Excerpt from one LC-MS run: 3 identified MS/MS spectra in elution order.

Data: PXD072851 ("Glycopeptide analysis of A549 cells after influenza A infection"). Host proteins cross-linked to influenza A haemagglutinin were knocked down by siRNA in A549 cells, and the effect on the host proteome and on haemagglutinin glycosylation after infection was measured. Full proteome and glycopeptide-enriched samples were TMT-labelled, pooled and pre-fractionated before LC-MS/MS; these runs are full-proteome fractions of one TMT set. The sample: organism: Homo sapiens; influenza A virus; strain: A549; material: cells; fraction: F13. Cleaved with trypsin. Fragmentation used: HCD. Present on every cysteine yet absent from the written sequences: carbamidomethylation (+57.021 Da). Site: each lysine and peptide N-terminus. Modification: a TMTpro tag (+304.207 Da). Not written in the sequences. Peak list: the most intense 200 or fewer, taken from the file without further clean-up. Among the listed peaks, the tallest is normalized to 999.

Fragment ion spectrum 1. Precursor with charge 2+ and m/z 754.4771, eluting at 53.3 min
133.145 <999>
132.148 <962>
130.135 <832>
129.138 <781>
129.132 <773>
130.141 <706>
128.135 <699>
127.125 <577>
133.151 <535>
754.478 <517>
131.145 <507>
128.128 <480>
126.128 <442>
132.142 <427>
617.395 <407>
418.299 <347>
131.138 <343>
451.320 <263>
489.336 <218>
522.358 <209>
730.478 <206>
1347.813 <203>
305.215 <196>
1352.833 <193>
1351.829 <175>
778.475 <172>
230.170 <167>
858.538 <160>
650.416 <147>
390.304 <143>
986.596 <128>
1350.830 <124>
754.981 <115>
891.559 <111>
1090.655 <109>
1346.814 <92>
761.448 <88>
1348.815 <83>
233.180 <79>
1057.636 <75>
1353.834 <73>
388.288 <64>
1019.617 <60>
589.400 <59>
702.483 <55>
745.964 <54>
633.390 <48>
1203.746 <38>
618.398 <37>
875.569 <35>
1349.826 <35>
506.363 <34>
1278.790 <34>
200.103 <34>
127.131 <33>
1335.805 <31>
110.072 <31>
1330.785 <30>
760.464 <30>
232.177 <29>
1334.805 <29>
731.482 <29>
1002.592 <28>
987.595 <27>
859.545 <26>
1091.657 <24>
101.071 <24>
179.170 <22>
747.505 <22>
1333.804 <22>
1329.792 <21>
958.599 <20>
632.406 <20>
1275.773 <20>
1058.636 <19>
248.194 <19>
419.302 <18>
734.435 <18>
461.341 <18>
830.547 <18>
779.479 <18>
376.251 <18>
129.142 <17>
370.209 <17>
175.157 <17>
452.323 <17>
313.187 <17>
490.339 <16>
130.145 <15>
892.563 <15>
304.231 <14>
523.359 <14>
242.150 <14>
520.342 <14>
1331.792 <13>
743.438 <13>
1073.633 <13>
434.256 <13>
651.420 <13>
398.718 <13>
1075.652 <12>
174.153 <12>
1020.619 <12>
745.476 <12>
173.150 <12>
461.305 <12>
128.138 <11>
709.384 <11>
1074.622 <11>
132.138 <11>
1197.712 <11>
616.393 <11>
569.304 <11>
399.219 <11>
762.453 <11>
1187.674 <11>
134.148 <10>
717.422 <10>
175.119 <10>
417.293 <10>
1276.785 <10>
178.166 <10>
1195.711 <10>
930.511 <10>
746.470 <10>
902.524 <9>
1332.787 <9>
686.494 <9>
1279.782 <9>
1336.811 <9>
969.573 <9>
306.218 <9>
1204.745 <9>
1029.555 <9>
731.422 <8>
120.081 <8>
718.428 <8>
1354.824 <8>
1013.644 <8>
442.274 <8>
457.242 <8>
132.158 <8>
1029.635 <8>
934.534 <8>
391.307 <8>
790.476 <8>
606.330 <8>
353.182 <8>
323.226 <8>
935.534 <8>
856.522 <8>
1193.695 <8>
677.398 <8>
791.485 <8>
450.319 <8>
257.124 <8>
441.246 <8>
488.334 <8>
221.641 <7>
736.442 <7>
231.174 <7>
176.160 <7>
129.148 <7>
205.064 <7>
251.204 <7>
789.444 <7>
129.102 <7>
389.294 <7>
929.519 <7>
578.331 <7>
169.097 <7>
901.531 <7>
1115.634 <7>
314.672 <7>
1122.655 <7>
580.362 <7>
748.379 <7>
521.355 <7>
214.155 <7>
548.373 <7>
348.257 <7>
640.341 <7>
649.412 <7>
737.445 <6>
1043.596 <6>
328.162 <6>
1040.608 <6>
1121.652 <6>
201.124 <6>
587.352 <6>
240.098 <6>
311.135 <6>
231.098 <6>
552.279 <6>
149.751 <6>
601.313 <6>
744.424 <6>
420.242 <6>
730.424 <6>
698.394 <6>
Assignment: LAQIQQAK (99%)
Monoisotopic mass: 1506.9379 Da
Precursor neutral mass: 1506.940 Da
Identified fragments: 101.07 Q immonium | 126.13 reporter | 127.13 reporter | 127.13 reporter | 128.13 reporter | 128.14 reporter | 128.14 reporter | 129.13 reporter | 129.14 reporter | 129.14 reporter | 130.14 reporter | 130.14 reporter | 130.15 reporter | 131.14 reporter | 131.15 reporter | 132.14 reporter | 132.14 reporter | 132.15 reporter | 133.15 reporter | 133.15 reporter | 134.15 reporter | 200.10 internal AQ | 214.16 internal QI-CO | 242.15 internal QI | 257.12 internal QQ | 305.22 tag ion | 306.22 tag ion M+1 | 313.19 internal AQI | 328.16 internal QQA | 370.21 internal QIQ | 390.30 a1 | 391.31 a1 M+1 | 418.30 b1 | 419.30 b1 M+1 | 441.25 internal AQIQ | 451.32 y1 | 452.32 y1 M+1 | 461.34 a2 | 489.34 b2 | 490.34 b2 M+1 | 522.36 y2 | 523.36 y2 M+1 | 589.40 a3 | 617.40 b3 | 618.40 b3 M+1 | 632.41 y3-H2O | 633.39 y3-NH3 | 650.42 y3 | 651.42 y3 M+1 | 702.48 a4 | 730.48 b4 | 731.48 b4 M+1 | 745.48 precursor-H2O^2+ | 745.96 precursor-NH3^2+ | 746.47 precursor-NH3^2+ M+1 | 754.48 precursor^2+ | 754.98 precursor^2+ M+1 | 760.46 y4-H2O | 761.45 y4-NH3 | 762.45 y4-NH3 M+1 | 778.48 y4 | 779.48 y4 M+1 | 830.55 a5 | 858.54 b5 | 859.55 b5 M+1 | 891.56 y5 | 892.56 y5 M+1 | 958.60 a6 | 969.57 b6-NH3 | 986.60 b6 | 987.60 b6 M+1 | 1002.59 y6-NH3 | 1019.62 y6 | 1020.62 y6 M+1 | 1029.64 a7 | 1040.61 b7-NH3 | 1057.64 b7 | 1058.64 b7 M+1 | 1073.63 y7-NH3 | 1090.66 y7 | 1091.66 y7 M+1

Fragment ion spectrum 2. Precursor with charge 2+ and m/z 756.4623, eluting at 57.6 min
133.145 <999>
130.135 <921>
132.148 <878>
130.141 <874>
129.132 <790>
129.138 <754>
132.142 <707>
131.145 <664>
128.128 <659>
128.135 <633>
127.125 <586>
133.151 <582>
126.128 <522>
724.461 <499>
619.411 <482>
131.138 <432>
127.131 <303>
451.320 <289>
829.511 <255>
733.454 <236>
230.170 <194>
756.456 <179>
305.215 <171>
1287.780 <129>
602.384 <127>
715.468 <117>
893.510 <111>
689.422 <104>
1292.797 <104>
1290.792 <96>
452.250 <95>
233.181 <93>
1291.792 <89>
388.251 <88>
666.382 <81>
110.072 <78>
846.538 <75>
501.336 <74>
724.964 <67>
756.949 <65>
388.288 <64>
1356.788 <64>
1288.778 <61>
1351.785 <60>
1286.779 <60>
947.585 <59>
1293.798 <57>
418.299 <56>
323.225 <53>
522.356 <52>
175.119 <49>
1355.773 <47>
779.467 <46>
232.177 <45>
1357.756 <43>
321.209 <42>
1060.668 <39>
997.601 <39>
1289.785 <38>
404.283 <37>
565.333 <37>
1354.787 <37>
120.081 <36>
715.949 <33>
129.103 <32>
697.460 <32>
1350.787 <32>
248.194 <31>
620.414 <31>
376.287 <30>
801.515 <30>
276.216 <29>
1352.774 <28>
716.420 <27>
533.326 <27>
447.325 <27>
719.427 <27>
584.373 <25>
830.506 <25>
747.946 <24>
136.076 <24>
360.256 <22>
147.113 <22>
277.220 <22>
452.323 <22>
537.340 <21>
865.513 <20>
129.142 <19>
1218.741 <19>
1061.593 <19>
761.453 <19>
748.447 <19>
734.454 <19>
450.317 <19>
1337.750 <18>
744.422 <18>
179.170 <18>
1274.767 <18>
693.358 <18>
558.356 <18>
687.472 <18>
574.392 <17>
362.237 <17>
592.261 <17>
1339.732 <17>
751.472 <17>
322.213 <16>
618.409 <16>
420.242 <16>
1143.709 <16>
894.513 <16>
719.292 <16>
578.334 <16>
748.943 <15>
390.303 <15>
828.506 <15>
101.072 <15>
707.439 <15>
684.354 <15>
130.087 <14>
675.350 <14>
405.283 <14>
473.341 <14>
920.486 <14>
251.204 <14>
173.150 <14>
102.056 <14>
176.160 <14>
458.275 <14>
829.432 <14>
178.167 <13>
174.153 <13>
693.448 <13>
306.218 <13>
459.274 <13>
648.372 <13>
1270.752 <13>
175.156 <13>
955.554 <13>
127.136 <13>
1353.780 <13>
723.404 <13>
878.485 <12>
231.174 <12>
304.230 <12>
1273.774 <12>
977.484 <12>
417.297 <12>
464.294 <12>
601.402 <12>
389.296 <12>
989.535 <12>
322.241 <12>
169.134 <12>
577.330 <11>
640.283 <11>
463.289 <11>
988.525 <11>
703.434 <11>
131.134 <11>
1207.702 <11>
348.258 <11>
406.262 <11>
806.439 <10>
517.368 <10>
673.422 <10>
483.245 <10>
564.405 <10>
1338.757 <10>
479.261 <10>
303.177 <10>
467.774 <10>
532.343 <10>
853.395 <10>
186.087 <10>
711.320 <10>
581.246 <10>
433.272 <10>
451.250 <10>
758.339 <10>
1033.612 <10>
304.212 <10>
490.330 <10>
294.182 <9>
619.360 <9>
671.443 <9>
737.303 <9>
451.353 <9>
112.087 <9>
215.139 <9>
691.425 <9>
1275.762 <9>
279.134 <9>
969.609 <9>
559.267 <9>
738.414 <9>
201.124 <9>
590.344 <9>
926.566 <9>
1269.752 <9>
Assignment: M[+15.9949]LTINPAK (99%)
Monoisotopic mass: 1510.9038 Da
Precursor neutral mass: 1510.910 Da
Identified fragments: 126.13 reporter | 127.13 reporter | 127.13 reporter | 127.14 reporter | 128.13 reporter | 128.14 reporter | 129.13 reporter | 129.14 reporter | 129.14 reporter | 130.14 reporter | 130.14 reporter | 131.13 reporter | 131.14 reporter | 131.15 reporter | 132.14 reporter | 132.15 reporter | 133.15 reporter | 133.15 reporter | 305.22 tag ion | 306.22 tag ion M+1 | 451.32 y1 | 452.25 b1 | 452.32 y1 M+1 | 501.34 b2-CH4SO | 522.36 y2 | 537.34 a2 | 565.33 b2 | 601.40 y3-H2O | 602.38 y3-NH3 | 619.41 y3 | 620.41 y3 M+1 | 648.37 b3-H2O | 666.38 b3 | 715.47 b4-CH4SO | 716.42 y4-NH3 | 724.46 precursor-CH4SO^2+ | 724.96 precursor-CH4SO^2+ M+1 | 733.45 y4 | 734.45 y4 M+1 | 747.95 precursor-NH3^2+ | 748.45 precursor-NH3^2+ M+1 | 748.94 precursor-NH3^2+ M+2 | 751.47 a4 | 756.46 precursor^2+ | 761.45 b4-H2O | 779.47 b4 | 829.51 y5-NH3 | 846.54 y5 | 865.51 a5 | 893.51 b5 | 894.51 b5 M+1 | 926.57 b6-CH4SO | 947.59 y6 | 997.60 b7-CH4SO | 1060.67 y7 | 1061.59 b7

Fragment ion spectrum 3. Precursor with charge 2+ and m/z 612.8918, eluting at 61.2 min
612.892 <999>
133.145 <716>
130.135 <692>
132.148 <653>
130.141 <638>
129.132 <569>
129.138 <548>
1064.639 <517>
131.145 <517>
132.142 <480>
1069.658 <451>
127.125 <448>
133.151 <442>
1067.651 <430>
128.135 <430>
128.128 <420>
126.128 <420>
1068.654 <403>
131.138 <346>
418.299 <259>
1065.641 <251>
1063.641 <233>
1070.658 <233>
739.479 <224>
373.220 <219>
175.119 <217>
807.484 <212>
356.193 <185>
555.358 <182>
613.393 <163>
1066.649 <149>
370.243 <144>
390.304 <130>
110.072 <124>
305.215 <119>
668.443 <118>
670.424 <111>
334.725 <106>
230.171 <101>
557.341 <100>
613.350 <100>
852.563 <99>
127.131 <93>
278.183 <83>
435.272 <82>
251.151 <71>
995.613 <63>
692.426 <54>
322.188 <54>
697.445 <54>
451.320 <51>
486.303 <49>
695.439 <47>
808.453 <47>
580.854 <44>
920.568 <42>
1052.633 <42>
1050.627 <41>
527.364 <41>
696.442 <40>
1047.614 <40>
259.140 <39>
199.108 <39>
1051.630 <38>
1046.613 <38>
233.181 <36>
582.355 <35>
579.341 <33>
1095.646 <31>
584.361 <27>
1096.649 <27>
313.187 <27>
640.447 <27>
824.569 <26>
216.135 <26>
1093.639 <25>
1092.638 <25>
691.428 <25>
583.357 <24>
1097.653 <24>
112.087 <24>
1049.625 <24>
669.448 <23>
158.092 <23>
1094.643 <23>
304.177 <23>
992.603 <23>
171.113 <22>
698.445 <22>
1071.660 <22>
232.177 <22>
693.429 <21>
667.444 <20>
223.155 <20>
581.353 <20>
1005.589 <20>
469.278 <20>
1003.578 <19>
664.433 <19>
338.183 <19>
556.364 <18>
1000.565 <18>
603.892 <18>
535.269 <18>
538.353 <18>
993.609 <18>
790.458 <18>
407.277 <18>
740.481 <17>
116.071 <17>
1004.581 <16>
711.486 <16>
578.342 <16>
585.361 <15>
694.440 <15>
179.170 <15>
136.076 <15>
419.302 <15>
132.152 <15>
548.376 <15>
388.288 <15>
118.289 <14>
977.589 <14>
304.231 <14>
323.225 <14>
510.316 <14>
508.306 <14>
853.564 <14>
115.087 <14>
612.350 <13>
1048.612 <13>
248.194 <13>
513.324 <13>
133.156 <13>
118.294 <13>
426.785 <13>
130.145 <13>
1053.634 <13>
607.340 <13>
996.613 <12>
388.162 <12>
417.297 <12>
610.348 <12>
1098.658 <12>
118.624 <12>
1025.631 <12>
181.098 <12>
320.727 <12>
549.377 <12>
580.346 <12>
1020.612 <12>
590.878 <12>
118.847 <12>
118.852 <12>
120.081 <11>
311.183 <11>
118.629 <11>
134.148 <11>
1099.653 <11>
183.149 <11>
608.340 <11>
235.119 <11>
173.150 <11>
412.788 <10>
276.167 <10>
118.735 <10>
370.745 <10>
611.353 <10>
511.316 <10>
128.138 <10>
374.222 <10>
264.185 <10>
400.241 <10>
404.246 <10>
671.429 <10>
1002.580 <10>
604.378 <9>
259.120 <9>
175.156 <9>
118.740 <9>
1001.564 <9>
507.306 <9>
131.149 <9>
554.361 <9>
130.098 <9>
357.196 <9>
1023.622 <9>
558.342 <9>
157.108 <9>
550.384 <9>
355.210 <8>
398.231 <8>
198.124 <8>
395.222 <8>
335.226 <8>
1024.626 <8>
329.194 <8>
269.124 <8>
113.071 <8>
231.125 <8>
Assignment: LHLAIPTR (99%)
Monoisotopic mass: 1223.7675 Da
Precursor neutral mass: 1223.769 Da
Identified fragments: 110.07 H immonium | 112.09 R-NH3 immonium | 126.13 reporter | 127.13 reporter | 127.13 reporter | 128.13 reporter | 128.14 reporter | 128.14 reporter | 129.13 reporter | 129.14 reporter | 130.14 reporter | 130.14 reporter | 130.15 reporter | 131.14 reporter | 131.15 reporter | 131.15 reporter | 132.14 reporter | 132.15 reporter | 132.15 reporter | 133.15 reporter | 133.15 reporter | 133.16 reporter | 134.15 reporter | 157.11 y1-H2O | 158.09 y1-NH3 | 171.11 internal PT-CO | 175.12 y1 | 181.10 internal PT-H2O | 199.11 internal PT | 223.16 internal HL-CO | 251.15 internal HL | 259.14 y2-NH3 | 276.17 y2 | 305.22 tag ion | 322.19 internal HLA | 355.21 y3-H2O | 356.19 y3-NH3 | 357.20 y3-NH3 M+1 | 370.24 b4^2+ | 370.75 b4^2+ M+1 | 373.22 y3 | 374.22 y3 M+1 | 390.30 a1 | 404.25 y7^2+ | 418.30 b1 | 419.30 b1 M+1 | 426.79 b5^2+ | 435.27 internal HLAI | 469.28 y4-NH3 | 486.30 y4 | 527.36 a2 | 555.36 b2 | 556.36 b2 M+1 | 557.34 y5 | 558.34 y5 M+1 | 603.89 precursor-H2O^2+ | 604.38 precursor-NH3^2+ | 612.89 precursor^2+ | 613.39 precursor^2+ M+1 | 640.45 a3 | 668.44 b3 | 669.45 b3 M+1 | 670.42 y6 | 671.43 y6 M+1 | 711.49 a4 | 739.48 b4 | 740.48 b4 M+1 | 790.46 y7-NH3 | 807.48 y7 | 824.57 a5 | 852.56 b5 | 853.56 b5 M+1